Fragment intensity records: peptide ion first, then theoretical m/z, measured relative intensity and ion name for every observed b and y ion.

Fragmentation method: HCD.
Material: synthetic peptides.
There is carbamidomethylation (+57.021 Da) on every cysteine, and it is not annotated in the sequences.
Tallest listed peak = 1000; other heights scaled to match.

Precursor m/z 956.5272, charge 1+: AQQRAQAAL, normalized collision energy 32
(200.10 420) b2+
(328.16 247) b3+
(484.26 1000) b4+
(555.30 346) b5+
(683.36 211) b6+
(757.43 237) y7+
(825.43 519) b8+

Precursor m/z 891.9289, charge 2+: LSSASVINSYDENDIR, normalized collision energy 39
(175.12 409) y1+
(201.12 130) b2+
(288.20 1000) y2+
(517.27 101) y4+
(646.32 319) y5+
(761.34 118) y6+
(835.39 55) y15++
(924.41 137) y7+
(1011.44 182) y8+
(1125.48 303) y9+
(1238.56 333) y10+
(1337.63 73) y11+
(1424.67 107) y12+

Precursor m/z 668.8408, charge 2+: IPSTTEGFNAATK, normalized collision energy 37
(147.11 466) y1+
(211.14 331) b2+
(248.16 711) y2+
(298.18 83) b3+
(319.20 353) y3+
(390.23 341) y4+
(399.22 49) b4+
(504.28 353) y5+
(612.30 864) y12++
(629.31 30) b6+
(651.35 177) y6+
(686.34 65) b7+
(708.37 926) y7+
(833.40 81) b8+
(837.41 632) y8+
(938.46 789) y9+
(947.45 146) b9+
(1018.48 91) b10+
(1039.51 560) y10+
(1089.52 42) b11+
(1126.54 1000) y11+
(1223.59 208) y12+

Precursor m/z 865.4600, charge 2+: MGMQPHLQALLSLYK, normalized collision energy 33
(147.11 495) y1+
(189.07 295) b2+
(310.18 780) y2+
(320.11 314) b3+
(423.26 173) y3+
(448.17 232) b4+
(497.73 135) b9++
(510.29 392) y4+
(554.28 124) b10++
(593.35 269) y10++
(623.38 154) y5+
(641.88 455) y11++
(682.28 147) b6+
(736.46 108) y6+
(771.43 104) y13++
(795.36 302) b7+
(799.94 90) y14++
(807.50 158) y7+
(923.42 168) b8+
(935.56 285) y8+
(994.46 271) b9+
(1048.64 261) y9+
(1107.54 293) b10+
(1185.70 177) y10+
(1220.63 242) b11+
(1282.75 1000) y11+
(1307.66 205) b12+
(1410.81 55) y12+
(1420.74 62) b13+

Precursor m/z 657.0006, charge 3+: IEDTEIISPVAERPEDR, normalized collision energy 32
(175.12 286) y1+
(243.13 408) b2+
(290.15 177) y2+
(336.67 28) y5++
(358.16 144) b3+
(436.71 13) y7++
(459.21 112) b4+
(516.24 78) y4+
(534.78 171) y9++
(578.29 492) y10++
(588.25 82) b5+
(634.83 875) y11++
(672.34 29) y5+
(691.38 746) y12++
(701.34 28) b6+
(755.90 427) y13++
(806.42 505) y14++
(863.93 1000) y15++
(928.46 320) y16++
(1068.54 24) y9+
(1155.58 22) y10+
(1268.66 9) y11+

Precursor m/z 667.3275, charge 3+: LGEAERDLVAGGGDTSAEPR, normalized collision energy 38
(171.11 90) b2+
(175.12 337) y1+
(272.17 1000) y2+
(300.16 53) b3+
(472.25 108) y4+
(559.28 224) y5+
(660.33 378) y6+
(771.36 139) b7+
(775.36 61) y7+
(800.38 71) b17++
(832.38 62) y8+
(884.45 136) b8+
(943.95 195) y19++
(946.42 222) y10+
(983.52 82) b9+
(1017.46 171) y11+
(1054.55 54) b10+
(1340.64 46) b14+

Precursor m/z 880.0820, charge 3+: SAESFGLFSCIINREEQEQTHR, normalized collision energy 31
(159.08 925) b2+
(175.12 439) y1+
(207.12 98) y3++
(288.12 553) b3+
(375.15 296) b4+
(413.23 69) y3+
(541.28 146) y4+
(663.81 119) y10++
(670.33 76) y5+
(692.33 58) b7+
(776.89 107) y12++
(798.39 135) y6+
(856.91 186) y13++
(900.43 700) y14++
(927.43 82) y7+
(973.96 801) y15++
(1030.50 297) y16++
(1059.01 1000) y17++
(1132.55 280) y18++
(1176.06 448) y19++
(1232.56 162) b21++
(1240.58 104) y20++

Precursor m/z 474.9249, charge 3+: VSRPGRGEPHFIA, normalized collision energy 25
(187.11 10) b2+
(203.14 91) y2+
(343.21 120) b3+
(350.21 14) y3+
(420.23 90) b8++
(468.75 18) b9++
(537.28 1000) b10++
(540.78 8) y10++
(584.32 22) y5+
(610.82 633) b11++
(662.35 22) y12++
(667.36 28) b12++

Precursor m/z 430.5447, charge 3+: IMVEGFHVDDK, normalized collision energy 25
(147.11 79) y1+
(245.13 217) b2+
(262.14 393) y2+
(307.15 38) y5++
(344.20 7) b3+
(377.17 61) y3+
(380.68 8) y6++
(409.20 164) y7++
(473.72 267) y8++
(476.24 96) y4+
(514.75 9) b9++
(523.25 1000) y9++
(588.77 624) y10++
(613.29 140) y5+
(760.36 40) y6+
(817.38 390) y7+
(946.43 377) y8+
(1045.49 55) y9+

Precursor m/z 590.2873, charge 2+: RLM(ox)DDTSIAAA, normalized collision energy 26
(161.09 458) y2+
(232.13 167) y3+
(345.21 16) y4+
(374.67 18) b6++
(417.23 12) b3+
(418.18 80) b7++
(474.73 403) b8++
(510.24 717) b9++
(532.25 33) b4+
(545.76 80) b10++
(647.28 33) b5+
(748.33 82) b6+
(835.36 1000) b7+
(948.45 917) b8+
(1019.48 883) b9+
(1090.52 23) b10+

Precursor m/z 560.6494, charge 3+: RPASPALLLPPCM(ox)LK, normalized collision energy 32
(147.11 75) y1+
(255.15 16) b5++
(260.20 7) y2+
(290.66 17) b6++
(332.66 31) y5++
(347.21 108) b7++
(381.19 439) y6++
(403.75 153) b8++
(407.23 8) y3+
(412.23 13) b4+
(437.73 9) y7++
(460.29 25) b9++
(567.26 32) y4+
(580.32 268) b6+
(664.32 198) y5+
(693.40 760) b7+
(761.37 1000) y6+
(806.49 706) b8+
(874.45 71) y7+
(919.57 158) b9+
(987.54 14) y8+